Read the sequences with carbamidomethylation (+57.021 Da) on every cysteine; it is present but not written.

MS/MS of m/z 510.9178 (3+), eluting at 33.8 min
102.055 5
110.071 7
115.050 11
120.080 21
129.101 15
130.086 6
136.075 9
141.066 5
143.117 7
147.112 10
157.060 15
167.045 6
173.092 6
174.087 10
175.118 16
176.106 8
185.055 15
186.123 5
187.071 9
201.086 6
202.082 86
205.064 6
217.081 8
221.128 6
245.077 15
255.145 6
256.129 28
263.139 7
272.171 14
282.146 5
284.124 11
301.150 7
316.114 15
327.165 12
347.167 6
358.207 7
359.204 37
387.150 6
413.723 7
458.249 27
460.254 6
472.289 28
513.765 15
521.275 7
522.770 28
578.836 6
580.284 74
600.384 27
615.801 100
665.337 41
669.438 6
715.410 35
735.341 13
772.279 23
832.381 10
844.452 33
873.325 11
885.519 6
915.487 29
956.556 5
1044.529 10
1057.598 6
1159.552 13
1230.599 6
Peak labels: 102.055 = imm E | 173.092 = internal EA-CO | 174.087 = a(2) | 175.118 = y(1) | 185.055 = b(2)-NH3 | 187.071 = internal AD | 201.086 = internal EA | 202.082 = b(2) | 217.081 = internal DE-CO | 245.077 = internal DE | 255.145 = y(2)-NH3 | 272.171 = y(2) | 284.124 = b(3)-NH3 | 301.150 = b(3) | 316.114 = internal ADE | 358.207 = y(6) 2+ | 359.204 = y(3) | 387.150 = internal ADEA | 413.723 = y(7)-H2O 2+ | 458.249 = y(8) 2+ | 472.289 = y(4) | 513.765 = y(9)-H2O 2+ | 522.770 = y(9) 2+ | 580.284 = y(10) 2+ | 600.384 = y(5) | 615.801 = y(11) 2+ | 665.337 = y(12) 2+ | 715.410 = y(6) | 844.452 = y(7) | 915.487 = y(8) | 1044.529 = y(9) | 1159.552 = y(10) | 1230.599 = y(11)
Interpretation: SNVADEAEDKISPR
Match probability: 99%
Alternative assignments: none close
PTMs: none; Formula: C62H103N19O26; Calculated mass: 1529.7322 Da; Share of listed intensity explained: 72%; Protein: diacylglycerol kinase (ATP) (TGME49_259830, A0A125YS22); Organism: Toxoplasma gondii; Observed mass: 1529.732 Da; Residues the ladder does not order: S1-N2

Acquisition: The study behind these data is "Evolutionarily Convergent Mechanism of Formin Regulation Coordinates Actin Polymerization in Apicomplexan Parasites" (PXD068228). Sampled organism(s): Toxoplasma gondii ME49. The sample: strain: ME49; extract: in-gel tryptic digest. Protease: trypsin. The mass spectrometer was Orbitrap Eclipse.